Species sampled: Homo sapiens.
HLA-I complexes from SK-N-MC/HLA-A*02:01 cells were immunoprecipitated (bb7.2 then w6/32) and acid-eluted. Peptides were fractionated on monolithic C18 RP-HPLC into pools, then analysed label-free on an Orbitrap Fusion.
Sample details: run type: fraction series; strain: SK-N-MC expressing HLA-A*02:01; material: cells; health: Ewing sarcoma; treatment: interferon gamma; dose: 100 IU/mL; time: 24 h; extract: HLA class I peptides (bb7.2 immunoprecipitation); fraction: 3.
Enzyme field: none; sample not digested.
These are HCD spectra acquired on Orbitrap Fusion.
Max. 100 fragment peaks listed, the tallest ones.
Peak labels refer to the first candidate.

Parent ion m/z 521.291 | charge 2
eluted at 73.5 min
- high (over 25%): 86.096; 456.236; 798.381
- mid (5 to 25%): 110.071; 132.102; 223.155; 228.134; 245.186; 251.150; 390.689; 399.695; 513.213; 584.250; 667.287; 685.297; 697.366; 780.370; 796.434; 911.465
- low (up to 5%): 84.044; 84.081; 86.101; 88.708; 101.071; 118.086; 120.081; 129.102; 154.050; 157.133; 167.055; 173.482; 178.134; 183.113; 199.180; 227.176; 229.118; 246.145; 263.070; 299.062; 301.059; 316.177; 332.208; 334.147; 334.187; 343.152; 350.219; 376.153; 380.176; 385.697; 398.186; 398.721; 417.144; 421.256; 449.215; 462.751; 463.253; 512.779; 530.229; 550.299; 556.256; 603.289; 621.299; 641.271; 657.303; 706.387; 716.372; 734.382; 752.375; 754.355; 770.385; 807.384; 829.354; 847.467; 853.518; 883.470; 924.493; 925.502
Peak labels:
- y_1, 118.086
- y_2, 246.145
- b_2, 251.150
- b_3, 350.219
- b_4, 421.256
- b_5, 550.299
- b_6, 697.366
- b_7, 796.434
- b_7++, 398.721
- b_8, 924.493
- b_8++, 462.751
- y_2-H2O, 228.134
- y_2-NH3, 229.118
- b_3-H2O, 332.208
- a_2, 223.155
- p-NH3++, 512.779
- imm E-H2O, 84.044
- imm L/I, 86.096
- imm Q, 101.071
- imm H, 110.071
- imm F, 120.081
- b_8++ 13C, 463.253
Proposed sequence: HLVAEFVQV
P(correct): 99%
Next best: none
Theoretical neutral mass: 1040.5655 Da | Share of listed intensity explained: 36% | Bonds covered: 7 of 8 | Source protein: CCAAT/enhancer-binding protein zeta (CEBPZ, Q03701) | Species: Homo sapiens | Residues whose order the peaks leave open: H1-L2